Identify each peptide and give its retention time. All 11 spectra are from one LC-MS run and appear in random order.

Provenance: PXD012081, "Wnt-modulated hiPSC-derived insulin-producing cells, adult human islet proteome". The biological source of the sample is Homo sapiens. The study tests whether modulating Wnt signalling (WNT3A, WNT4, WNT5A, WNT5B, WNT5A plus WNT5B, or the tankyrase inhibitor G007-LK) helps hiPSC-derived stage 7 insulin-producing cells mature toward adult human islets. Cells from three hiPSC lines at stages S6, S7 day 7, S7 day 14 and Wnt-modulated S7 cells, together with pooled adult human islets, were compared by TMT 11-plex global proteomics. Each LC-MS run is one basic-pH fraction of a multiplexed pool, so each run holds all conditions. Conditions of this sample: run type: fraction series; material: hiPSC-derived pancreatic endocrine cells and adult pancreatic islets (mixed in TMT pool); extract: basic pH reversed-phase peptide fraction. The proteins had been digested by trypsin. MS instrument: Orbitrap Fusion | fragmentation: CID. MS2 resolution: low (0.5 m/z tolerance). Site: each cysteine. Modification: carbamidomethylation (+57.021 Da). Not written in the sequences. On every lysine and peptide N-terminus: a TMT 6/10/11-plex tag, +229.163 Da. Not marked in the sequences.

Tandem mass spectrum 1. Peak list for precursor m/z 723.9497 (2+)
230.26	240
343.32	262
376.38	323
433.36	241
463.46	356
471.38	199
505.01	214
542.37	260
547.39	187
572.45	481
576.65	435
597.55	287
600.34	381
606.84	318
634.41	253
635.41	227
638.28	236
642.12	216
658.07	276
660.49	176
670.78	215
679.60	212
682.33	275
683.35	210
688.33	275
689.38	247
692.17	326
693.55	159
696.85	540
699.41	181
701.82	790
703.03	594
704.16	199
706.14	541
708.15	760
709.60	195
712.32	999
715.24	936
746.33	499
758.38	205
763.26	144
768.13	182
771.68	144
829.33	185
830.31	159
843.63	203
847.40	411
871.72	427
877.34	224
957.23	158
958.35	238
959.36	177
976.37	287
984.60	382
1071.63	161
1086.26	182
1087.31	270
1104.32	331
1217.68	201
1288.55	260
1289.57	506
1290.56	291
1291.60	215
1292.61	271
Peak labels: y1+ +K at 376.38, y2+ +S at 463.46, y3+ +L at 576.65, y5+ +GL at 746.33, y6+ +T at 847.40, y7+ +E at 976.37, y8+ +Q at 1104.32, b1+ +L at 343.32, b2+ +Q at 471.38, b3+ +E at 600.34, b5+ +TG at 758.38, b6+ +L at 871.72, b7+ +L at 984.60, b8+ +S at 1071.63, a3+ at 572.45, parent-H2O++ at 715.24
Best hit: LQETGLLSK (confidence 99%)
tR = 87.7 min

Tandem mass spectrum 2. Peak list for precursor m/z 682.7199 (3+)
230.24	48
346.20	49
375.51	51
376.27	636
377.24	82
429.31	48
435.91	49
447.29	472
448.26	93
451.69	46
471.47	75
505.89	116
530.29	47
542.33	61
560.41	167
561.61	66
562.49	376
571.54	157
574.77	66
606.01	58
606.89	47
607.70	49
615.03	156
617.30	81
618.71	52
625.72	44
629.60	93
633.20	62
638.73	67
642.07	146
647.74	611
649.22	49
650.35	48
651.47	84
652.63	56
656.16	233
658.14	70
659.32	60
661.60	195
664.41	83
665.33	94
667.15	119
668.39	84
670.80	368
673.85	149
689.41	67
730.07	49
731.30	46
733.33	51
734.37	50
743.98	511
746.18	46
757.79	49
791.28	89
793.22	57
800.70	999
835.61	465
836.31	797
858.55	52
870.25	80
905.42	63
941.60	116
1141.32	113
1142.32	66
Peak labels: y1+ +K at 376.27, y2+ +A at 447.29, y3+ +L at 560.41, y4+ +E at 689.41, y6+ +SE at 905.42, b3+ +DAN at 530.29, b7+ at 941.60, b7++ at 471.47, b9++ +SI at 571.54, b10++ +S at 615.03, b12++ +EE at 743.98, b13++ +L at 800.70, b14++ +A at 836.31, y2-H2O+ at 429.31, b8-H2O++ at 505.89, b9-H2O++ at 562.49, y1+ 13C at 377.24, y2+ 13C at 448.26
Best hit: DANVQIASISEELAK (confidence 99%)
tR = 137.4 min

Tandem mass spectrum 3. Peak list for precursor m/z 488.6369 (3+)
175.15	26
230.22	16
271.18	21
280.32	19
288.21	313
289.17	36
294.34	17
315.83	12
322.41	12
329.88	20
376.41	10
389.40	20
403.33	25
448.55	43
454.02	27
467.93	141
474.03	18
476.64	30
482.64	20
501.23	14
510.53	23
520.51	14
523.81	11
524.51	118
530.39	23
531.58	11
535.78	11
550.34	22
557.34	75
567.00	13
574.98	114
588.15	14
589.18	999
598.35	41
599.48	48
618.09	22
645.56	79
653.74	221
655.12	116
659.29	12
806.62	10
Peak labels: y1+ +R at 175.15, y2+ +L at 288.21, y4+ +IE at 530.39, b3++ +KAF at 403.33, b4++ +E at 467.93, b5++ +I at 524.51, b6++ +E at 589.18, b7++ +L at 645.56, y2-NH3+ at 271.18
Best hit: KAFEIELR (confidence 99%)
tR = 69.0 min

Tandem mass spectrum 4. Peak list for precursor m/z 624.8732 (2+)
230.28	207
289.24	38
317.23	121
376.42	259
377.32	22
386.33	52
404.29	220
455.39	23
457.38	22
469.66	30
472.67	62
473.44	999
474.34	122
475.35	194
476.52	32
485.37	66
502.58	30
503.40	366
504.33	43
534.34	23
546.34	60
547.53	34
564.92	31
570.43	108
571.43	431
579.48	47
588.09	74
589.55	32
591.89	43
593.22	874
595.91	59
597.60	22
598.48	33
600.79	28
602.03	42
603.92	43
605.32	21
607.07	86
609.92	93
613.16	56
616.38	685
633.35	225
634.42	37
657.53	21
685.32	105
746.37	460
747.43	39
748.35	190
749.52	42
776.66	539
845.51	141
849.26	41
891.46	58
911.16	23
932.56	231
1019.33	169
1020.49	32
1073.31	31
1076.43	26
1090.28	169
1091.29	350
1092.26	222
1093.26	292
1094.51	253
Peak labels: y1+ +K at 376.42, y2+ +P at 473.44, y3+ +C at 633.35, y4+ +L at 746.37, y5+ +V at 845.51, y6+ +S at 932.56, b1+ +S at 317.23, b2+ +S at 404.29, b3+ +V at 503.40, y2-H2O+ at 455.39, b2-H2O+ at 386.33, b3-H2O+ at 485.37, b4-H2O+ at 598.48, a1+ at 289.24, a3+ at 475.35, y1+ 13C at 377.32, y2+ 13C at 474.34, b3+ 13C at 504.33, y3+ 13C at 634.42, y4+ 13C at 747.43
Best hit: SSVLCPK (confidence 99%)
tR = 35.8 min

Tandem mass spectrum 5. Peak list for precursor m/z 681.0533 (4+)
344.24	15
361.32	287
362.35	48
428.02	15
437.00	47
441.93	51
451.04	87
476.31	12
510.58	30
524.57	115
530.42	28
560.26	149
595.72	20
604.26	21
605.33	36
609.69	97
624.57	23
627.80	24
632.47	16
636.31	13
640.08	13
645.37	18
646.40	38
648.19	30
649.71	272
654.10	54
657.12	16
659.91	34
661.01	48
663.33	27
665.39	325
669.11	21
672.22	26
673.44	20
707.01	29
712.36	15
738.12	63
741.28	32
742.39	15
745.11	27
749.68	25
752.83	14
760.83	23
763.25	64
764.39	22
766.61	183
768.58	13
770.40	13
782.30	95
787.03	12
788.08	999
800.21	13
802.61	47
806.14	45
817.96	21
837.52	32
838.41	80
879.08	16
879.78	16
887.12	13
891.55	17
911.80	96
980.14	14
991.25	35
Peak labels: y2+ +WR at 361.32, y4+ +QD at 604.26, y5+ +H at 741.28, y14++ at 911.80, b4+ at 605.33, b6+ +AS at 763.25, b7++ +H at 451.04, b8++ +F at 524.57, b9++ +A at 560.26, b10++ +V at 609.69, b12++ +QE at 738.12, b13++ +C at 817.96, b19+++ at 788.08, y2+ 13C at 362.35, y5+ 13C at 742.39, b6+ 13C at 764.39
Best hit: SGCAASHFAVQECM(+15.99)AQHQDWR (confidence 99%)
tR = 32.1 min

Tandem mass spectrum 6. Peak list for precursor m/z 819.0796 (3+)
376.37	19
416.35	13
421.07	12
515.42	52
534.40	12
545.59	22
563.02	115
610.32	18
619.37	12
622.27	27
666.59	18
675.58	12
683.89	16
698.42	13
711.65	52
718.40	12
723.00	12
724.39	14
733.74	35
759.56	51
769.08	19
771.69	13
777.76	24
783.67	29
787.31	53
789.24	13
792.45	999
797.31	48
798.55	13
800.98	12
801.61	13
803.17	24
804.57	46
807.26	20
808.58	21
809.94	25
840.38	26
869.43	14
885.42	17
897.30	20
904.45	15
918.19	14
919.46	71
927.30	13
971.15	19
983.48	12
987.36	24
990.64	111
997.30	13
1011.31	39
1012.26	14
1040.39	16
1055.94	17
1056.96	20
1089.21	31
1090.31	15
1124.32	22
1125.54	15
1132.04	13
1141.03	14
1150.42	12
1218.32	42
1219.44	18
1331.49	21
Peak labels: y5+ at 622.27, y7+ +CH at 919.46, y8+ +A at 990.64, y10+ +EV at 1218.32, y11+ +L at 1331.49, y14++ +GNL at 808.58, b3+ +GEV at 515.42, b6+ +PVE at 840.38, b9++ +GNL at 563.02, y10+ 13C at 1219.44
Best hit: GEVPVEGNLLEVACHCSSLR (confidence 99%)
tR = 126.5 min

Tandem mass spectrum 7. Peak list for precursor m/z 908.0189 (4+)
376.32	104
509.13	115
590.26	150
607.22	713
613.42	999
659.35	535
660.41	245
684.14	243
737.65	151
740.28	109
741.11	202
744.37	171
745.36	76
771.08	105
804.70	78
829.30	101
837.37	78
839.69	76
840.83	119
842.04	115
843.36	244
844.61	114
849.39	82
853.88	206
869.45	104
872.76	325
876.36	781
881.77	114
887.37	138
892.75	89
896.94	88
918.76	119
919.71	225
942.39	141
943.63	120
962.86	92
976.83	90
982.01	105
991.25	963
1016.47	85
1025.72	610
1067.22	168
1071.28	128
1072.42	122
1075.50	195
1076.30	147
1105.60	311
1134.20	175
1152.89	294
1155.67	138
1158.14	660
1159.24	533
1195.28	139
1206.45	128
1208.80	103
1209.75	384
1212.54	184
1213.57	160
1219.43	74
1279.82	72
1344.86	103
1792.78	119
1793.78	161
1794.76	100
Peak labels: y1+ +K at 376.32, y4+ +PSV at 659.35, y5++ +K at 509.13, y7+ +PV at 1212.54, y7++ at 607.22, y12++ at 976.83, y14++ +CP at 1105.60, y15++ +T at 1155.67, y15+++ at 771.08, y16++ +T at 1206.45, y16+++ at 804.70, y17++ +F at 1279.82, y20+++ +VVE at 962.86, b5+ at 744.37, b6+ +V at 843.36, b7+ +V at 942.39, b13++ at 839.69, b14+ +D at 1792.78, b14++ at 896.94, b15++ +K at 1075.50, b17++ +PG at 1152.89, b21+++ at 991.25, y4+ 13C at 660.41, b5+ 13C at 745.36, y7+ 13C at 1213.57, b14+ 13C at 1793.78
Best hit: SNPSEVVEFTTCPDKPGIPVKPSVK (confidence 99%)
tR = 143.1 min

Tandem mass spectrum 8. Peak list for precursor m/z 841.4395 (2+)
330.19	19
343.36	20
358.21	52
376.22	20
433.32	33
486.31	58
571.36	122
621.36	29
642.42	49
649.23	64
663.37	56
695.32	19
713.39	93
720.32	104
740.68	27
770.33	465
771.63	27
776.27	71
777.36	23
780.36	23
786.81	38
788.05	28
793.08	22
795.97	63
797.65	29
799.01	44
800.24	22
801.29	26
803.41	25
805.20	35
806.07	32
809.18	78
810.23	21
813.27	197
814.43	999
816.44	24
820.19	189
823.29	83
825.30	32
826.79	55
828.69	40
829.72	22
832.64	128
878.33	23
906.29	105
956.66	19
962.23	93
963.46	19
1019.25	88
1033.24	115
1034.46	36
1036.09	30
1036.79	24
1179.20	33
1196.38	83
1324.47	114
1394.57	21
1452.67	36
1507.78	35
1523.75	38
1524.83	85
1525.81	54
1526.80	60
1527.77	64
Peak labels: y6+ at 776.27, y7+ +W at 962.23, y8+ +A at 1033.24, y9+ +Y at 1196.38, y10+ +Q at 1324.47, b1+ +Q at 358.21, b3+ +QY at 649.23, b4+ +A at 720.32, b5+ +W at 906.29, b6+ +L at 1019.25, b9+ +CSQ at 1394.57, b10+ +L at 1507.78, a1+ at 330.19, a3+ at 621.36, a5+ at 878.33, y6+ 13C at 777.36
Best hit: QQYAWLCSQLR (confidence 99%)
tR = 93.8 min

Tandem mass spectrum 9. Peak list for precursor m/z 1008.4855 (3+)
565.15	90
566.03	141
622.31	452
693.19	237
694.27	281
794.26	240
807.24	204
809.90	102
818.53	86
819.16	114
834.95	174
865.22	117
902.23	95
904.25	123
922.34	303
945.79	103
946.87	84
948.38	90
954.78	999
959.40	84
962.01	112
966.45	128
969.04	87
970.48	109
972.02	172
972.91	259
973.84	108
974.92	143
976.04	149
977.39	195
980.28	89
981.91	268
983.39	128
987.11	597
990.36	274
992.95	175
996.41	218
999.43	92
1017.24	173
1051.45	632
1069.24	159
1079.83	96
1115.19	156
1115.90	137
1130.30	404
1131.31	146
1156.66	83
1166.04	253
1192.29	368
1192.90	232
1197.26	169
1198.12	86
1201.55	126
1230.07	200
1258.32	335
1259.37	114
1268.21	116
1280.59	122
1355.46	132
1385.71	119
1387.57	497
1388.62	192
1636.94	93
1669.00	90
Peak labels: y4+ at 565.15, y5+ +G at 622.31, y7+ +TA at 794.26, y8+ +A at 865.22, y9+ +G at 922.34, y10+ +F at 1069.24, y13+ +SAQ at 1355.46, b5+ at 807.24, b6+ +P at 904.25, b7+ +L at 1017.24, b8+ +L at 1130.30, b10+ +QE at 1387.57, b13++ +PIA at 834.95, b17++ at 1051.45, b21++ at 1201.55, b22++ +G at 1230.07, b23++ +T at 1280.59, y16-H2O++ at 809.90, b7-H2O+ at 999.43, b16-H2O++ at 969.04, y6+ or b4+ at 693.19, y22++ or b20++ at 1166.04, b8+ 13C at 1131.31, b10+ 13C at 1388.62
Best hit: SSECNPLLQEPIASAQFGATAGTECR (confidence 99%)
tR = 131.8 min

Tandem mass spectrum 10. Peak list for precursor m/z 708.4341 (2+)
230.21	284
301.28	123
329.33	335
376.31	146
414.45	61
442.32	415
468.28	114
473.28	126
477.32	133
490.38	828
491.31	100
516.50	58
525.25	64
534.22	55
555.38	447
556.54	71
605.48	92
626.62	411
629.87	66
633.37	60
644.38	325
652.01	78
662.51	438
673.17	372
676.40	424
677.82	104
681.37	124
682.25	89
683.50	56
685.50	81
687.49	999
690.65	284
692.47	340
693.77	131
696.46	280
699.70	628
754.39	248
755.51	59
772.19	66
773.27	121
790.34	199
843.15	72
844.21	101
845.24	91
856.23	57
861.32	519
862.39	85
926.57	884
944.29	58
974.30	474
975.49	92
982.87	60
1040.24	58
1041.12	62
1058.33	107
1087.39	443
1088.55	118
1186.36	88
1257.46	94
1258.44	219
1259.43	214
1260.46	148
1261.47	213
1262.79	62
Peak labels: y1+ +K at 376.31, y2+ +N at 490.38, y3+ +D at 605.48, y4+ +G at 662.51, y5+ +Q at 790.34, y6+ +A at 861.32, y7+ +L at 974.30, y8+ +I at 1087.39, b1+ +V at 329.33, b2+ +I at 442.32, b3+ +L at 555.38, b4+ +A at 626.62, b5+ +Q at 754.39, b7+ +GD at 926.57, y2-NH3+ at 473.28, a1+ at 301.28, a2+ at 414.45, parent-H2O++ at 699.70, y2+ 13C at 491.31, b3+ 13C at 556.54, b5+ 13C at 755.51, y6+ 13C at 862.39, y7+ 13C at 975.49, y8+ 13C at 1088.55
Best hit: VILAQGDNK (confidence 99%)
tR = 46.5 min

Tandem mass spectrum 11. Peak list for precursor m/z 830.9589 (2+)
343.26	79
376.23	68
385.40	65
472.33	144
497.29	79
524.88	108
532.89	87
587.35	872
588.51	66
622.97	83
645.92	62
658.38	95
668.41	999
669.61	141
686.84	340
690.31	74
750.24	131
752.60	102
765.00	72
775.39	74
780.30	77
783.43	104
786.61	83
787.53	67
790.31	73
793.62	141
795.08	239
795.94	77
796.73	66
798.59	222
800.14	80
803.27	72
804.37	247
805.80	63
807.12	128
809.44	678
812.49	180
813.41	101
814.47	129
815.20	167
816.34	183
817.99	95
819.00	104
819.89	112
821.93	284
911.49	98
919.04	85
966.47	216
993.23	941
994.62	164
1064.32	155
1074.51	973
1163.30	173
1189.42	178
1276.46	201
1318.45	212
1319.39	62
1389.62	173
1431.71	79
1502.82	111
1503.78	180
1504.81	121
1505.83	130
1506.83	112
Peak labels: y6+ at 668.41, y7+ +D at 783.43, y8+ +Q at 911.49, y9+ +Y at 1074.51, y10+ +D at 1189.42, y11+ +E at 1318.45, b1+ +L at 343.26, b2+ +E at 472.33, b3+ +D at 587.35, b4+ +Y at 750.24, b6+ +QD at 993.23, b7+ +A at 1064.32, b8+ +V at 1163.30, b9+ +I at 1276.46, b10+ +I at 1389.62, parent-H2O++ at 821.93, b3+ 13C at 588.51, y11+ 13C at 1319.39
Best hit: LEDYQDAVIIPR (confidence 99%)
tR = 117.4 min